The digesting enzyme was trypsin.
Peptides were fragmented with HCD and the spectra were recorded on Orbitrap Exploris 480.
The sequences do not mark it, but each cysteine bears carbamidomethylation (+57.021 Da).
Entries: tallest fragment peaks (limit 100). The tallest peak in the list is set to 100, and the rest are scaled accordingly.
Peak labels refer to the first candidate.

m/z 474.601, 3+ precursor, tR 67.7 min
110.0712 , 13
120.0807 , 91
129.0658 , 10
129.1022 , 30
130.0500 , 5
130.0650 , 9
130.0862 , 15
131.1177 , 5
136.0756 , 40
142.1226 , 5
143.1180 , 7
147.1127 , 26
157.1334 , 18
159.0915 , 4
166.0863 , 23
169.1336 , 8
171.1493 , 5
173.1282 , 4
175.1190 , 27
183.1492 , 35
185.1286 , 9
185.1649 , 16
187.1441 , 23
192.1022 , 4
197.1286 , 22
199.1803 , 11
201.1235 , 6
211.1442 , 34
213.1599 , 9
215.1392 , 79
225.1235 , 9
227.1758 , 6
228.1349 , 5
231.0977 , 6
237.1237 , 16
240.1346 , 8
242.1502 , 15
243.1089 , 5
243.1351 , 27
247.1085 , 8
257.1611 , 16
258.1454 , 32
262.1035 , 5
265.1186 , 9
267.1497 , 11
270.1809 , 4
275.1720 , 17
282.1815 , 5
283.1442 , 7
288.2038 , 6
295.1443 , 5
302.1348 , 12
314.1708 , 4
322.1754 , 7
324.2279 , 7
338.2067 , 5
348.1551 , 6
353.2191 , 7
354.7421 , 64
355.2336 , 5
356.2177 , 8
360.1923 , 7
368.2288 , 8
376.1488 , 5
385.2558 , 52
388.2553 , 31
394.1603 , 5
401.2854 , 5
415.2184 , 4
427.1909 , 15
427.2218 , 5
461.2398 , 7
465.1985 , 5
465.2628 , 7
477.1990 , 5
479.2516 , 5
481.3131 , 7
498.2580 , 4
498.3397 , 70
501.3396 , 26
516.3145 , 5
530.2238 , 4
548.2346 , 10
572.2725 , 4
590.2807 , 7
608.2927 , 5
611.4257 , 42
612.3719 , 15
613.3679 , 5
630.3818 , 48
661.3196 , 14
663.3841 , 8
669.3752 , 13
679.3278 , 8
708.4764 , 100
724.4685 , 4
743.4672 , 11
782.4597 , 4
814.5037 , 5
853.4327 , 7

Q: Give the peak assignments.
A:
147.1127  y1 +K
275.1720  y2 +Q
388.2553  y3 +L
501.3396  y4 +I
630.3818  y5 +E
743.4672  y6 +I
814.5037  y7 +A
215.1392  b2 +LT
479.2516  b4 +YT
608.2927  b5 +E
679.3278  b6 +A
129.1022  y1-H2O
130.0862  y1-NH3
257.1611  y2-H2O
258.1454  y2-NH3
612.3719  y5-H2O
197.1286  b2-H2O
360.1923  b3-H2O
461.2398  b4-H2O
590.2807  b5-H2O
661.3196  b6-H2O
187.1441  a2
302.1348  internal TEA
314.1708  internal EAI
338.2067  internal IEI-H2O
355.2336  internal ILQ
356.2177  internal IEI
376.1488  internal YTE-H2O
394.1603  internal YTE
415.2184  internal TEAI
465.1985  internal YTEA
136.0756  imm Y

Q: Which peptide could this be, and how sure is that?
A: LTYTEAIEILQK
Conf.: 99%
Not ruled out: none

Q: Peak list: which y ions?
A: y1, y2, y3, y4, y5, y6 and y7.

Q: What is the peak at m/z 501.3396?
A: m/z 501.3396 is due to y4, that is, the last 4 residues (ILQK), charge 1+.

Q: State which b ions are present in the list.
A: b2, b4, b5 and b6.